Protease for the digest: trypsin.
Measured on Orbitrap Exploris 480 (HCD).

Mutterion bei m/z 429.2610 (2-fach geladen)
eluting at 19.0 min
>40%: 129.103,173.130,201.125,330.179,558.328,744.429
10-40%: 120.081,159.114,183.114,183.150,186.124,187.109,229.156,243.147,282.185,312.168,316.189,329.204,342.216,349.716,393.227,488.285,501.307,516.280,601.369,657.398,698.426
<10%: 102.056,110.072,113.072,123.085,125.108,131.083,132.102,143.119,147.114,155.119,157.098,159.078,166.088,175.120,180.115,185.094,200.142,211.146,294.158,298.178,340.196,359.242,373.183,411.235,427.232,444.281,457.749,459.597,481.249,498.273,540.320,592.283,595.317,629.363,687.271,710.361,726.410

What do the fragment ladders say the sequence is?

Precursor: m/z 429.2610; charge: 2+; neutral mass: 856.507 Da.

y-ion series, C-terminus onward, starting at 19.018 (water plus a proton):
y1 132.102: +113.084 = L/I
y2 229.156: +97.054 = P
y3 316.189: +87.033 = S
y4 444.281: +128.092 = K
y5 501.307: +57.026 = G
y6 558.328: +57.021 = G
y7 657.398: +99.070 = V
y8 744.429: +87.031 = S
Mass difference, last y ion to MH+: 113.09 = L/I

For the b series, read from the N-terminus and start from a proton (1.007):
b2 201.125: +200.118 = maybe L/I + S, or T + V; order not shown
b(n) 629.363: +428.238 = a gap that this step does not resolve
What is left from the last b ion to MH+ less water: 210.14 = maybe L/I + P; order not shown

Match: LSVGGKSPL, calculated mass 856.502 Da. The steps do not tell L from I, so the letters chosen there are not shown by the ladders.

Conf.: 0.99
Annotation: [(129.103, "internal VG-CO"), (132.102, "y1"), (157.098, "internal VG"), (159.114, "internal SV-CO"), (173.130, "a2"), (183.114, "b2-H2O"), (185.094, "internal SP"), (186.124, "internal GK"), (187.109, "internal SV"), (201.125, "b2"), (211.146, "y2-H2O"), (229.156, "y2"), (243.147, "internal GGK"), (282.185, "b3-H2O"), (298.178, "y3-H2O"), (316.189, "y3"), (329.204, "y7 2+"), (330.179, "internal GGKS"), (342.216, "internal VGGK"), (444.281, "y4"), (501.307, "y5"), (540.320, "y6-H2O"), (558.328, "y6"), (601.369, "a7"), (629.363, "b7"), (657.398, "y7"), (744.429, "y8")]